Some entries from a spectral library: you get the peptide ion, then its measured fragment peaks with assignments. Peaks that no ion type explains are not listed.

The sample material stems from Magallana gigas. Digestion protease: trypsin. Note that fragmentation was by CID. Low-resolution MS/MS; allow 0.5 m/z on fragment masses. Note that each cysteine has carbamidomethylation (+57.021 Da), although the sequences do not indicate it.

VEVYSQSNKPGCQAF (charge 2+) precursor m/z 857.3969
328.2	7	b3
679.3	100	y6
680.3	32	y6 M+1
693.7	11	y12²⁺
706.3	15	b6
739.6	19	b13²⁺
743.6	25	y13²⁺
775.1	58	b14²⁺
793.4	8	b7
807.4	21	y7
808.5	14	y7 M+1
848.6	25	p-H2O²⁺
907.4	12	b8
921.4	14	y8
922.4	7	y8 M+1
1008.4	25	y9
1009.4	12	y9 M+1
1035.4	58	b9
1036.5	29	b9 M+1
1136.4	10	y10
1223.5	17	y11
1224.6	12	y11 M+1
1349.5	6	b12
Confidence: 99%